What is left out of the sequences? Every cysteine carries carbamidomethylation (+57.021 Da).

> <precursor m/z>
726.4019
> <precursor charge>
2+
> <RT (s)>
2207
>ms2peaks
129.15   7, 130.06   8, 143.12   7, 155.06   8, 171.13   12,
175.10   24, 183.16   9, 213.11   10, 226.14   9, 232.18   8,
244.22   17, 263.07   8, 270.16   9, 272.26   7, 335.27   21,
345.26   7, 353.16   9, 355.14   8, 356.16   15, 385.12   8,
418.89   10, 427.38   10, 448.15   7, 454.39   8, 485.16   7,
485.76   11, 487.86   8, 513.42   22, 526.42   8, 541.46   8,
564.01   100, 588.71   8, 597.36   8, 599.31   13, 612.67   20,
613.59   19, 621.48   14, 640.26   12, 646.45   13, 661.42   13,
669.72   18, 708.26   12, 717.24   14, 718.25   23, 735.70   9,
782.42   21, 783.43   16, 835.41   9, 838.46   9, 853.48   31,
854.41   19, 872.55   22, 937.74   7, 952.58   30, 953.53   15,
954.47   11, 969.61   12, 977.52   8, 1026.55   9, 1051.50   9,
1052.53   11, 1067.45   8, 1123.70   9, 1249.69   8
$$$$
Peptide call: LPDGTLADRQPLR 99%
Modified residues: none
Calculated monoisotopic mass: 1450.7892 Da
Intensity explained: 30%
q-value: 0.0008
Organism: Mycolicibacterium smegmatis
Neutral mass: 1450.789 Da
Marked peaks: 175.10 -> y1; 183.16 -> a2; 270.16 -> y2-H2O; 355.14 -> a4; 385.12 -> y3; 485.16 -> y8++; 513.42 -> y4; 526.42 -> y9-H2O++; 564.01 -> y10++; 597.36 -> b6; 621.48 -> y11++; 669.72 -> y5 or y12++; 838.46 -> y7-NH3; 1067.45 -> b10; 1249.69 -> a12

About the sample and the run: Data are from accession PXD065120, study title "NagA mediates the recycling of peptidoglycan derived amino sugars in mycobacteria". Source organism: Mycolicibacterium smegmatis. Experimental condition: material: whole cells; medium: Middlebrook 7H9; time: mid-exponential phase (OD600 0.8); genotype: wild type. Proteins were cut into peptides with trypsin. These spectra were measured on Orbitrap Fusion. MS2 resolution: low (0.5 m/z tolerance).